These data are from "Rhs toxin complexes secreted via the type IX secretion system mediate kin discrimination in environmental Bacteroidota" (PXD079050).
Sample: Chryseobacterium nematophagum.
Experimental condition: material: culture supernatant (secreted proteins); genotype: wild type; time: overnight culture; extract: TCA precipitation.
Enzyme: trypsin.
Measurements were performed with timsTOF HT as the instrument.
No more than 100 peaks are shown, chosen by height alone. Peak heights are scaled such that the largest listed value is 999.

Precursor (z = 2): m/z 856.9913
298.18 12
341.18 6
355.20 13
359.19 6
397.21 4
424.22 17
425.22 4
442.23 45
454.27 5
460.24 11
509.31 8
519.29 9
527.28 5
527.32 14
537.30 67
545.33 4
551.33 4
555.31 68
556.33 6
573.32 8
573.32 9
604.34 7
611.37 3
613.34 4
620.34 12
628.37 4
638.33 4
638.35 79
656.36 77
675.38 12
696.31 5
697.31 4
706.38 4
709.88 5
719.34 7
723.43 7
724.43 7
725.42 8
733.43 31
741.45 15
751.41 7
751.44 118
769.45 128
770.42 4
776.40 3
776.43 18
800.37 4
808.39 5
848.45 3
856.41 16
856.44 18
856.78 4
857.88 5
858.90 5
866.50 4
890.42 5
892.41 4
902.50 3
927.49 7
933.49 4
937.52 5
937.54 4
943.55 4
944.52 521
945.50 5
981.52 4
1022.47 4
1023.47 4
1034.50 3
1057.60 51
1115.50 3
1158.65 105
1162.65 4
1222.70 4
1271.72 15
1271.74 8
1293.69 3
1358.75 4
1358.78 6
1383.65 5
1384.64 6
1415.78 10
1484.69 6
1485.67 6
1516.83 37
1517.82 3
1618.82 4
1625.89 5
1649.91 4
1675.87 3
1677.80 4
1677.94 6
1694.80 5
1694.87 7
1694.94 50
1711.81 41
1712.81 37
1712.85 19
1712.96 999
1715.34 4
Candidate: PVTGSITIPATALSGATR - 0.99
Calculated monoisotopic mass: 1711.9468 Da | Error: +12.4 ppm | Share of listed intensity explained: 82% | Bond coverage: 12 of 17 | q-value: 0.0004 | Precursor neutral mass: 1711.968 Da | Order taken from the database: P1-V2, S14-R18
Labelled peaks:
| m/z | ion |
|---|---|
| 298.18 | b3 |
| 355.20 | b4 |
| 359.19 | internal-TGSI |
| 424.22 | b5-H2O |
| 442.23 | b5 |
| 527.32 | a6 |
| 537.30 | b6-H2O |
| 555.31 | b6 |
| 604.34 | y6 |
| 628.37 | a7 |
| 638.35 | b7-H2O |
| 656.36 | b7 |
| 675.38 | y7 |
| 741.45 | a8 |
| 751.44 | b8-H2O |
| 769.45 | b8 |
| 776.43 | y8 |
| 866.50 | b9 |
| 927.49 | y10-NH3 |
| 937.54 | b10 |
| 944.52 | y10 |
| 1057.60 | y11 |
| 1158.65 | y12 |
| 1222.70 | b13 |
| 1271.72 | y13 |
| 1415.78 | y15 |
| 1516.83 | y16 |
| 1712.96 | p |